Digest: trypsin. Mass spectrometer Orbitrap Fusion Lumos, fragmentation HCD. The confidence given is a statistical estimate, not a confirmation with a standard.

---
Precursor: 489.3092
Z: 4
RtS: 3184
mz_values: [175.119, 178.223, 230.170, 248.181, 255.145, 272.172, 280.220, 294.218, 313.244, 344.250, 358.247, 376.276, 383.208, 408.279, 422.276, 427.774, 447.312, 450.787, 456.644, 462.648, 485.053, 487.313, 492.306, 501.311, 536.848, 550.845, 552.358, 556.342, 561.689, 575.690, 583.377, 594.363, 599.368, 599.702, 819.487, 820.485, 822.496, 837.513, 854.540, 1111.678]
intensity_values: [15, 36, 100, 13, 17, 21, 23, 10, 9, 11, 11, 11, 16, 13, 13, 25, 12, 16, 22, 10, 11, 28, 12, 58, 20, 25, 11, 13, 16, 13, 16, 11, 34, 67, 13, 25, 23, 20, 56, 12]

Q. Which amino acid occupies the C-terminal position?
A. Arginine (R).

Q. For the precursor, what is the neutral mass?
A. (m/z − 1.00728) × 4 = 1953.208 Da.

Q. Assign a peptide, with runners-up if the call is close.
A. (+229.16)-K(+229.16)QQGTVPQK(+229.16)PR (near certain)

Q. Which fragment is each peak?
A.
cleaved tag	230.17
b5++	501.31
y5+	854.54
b7++	599.37
y5++	427.77
b6++	550.85
y2+	272.17
y5-NH3+	837.51
y2-NH3+	255.15
b4++	450.79
b9+++	561.69
internal-PQK(+229.16)	583.38
y1+	175.12
y8++	556.34
b3++	422.28
b5-H2O++	492.31
y8+	1111.68
prec-NH3++++	485.05
b2++	358.25
b1++	294.22

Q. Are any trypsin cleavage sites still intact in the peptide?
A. 1: after K1.

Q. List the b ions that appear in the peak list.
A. b1, b2, b3, b4, b5, b6, b7 and b9.

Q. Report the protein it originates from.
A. Polymerase delta-interacting protein 3 (Poldip3, Q8BG81), residues 102 to 112.

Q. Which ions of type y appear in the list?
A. y1, y2, y5 and y8.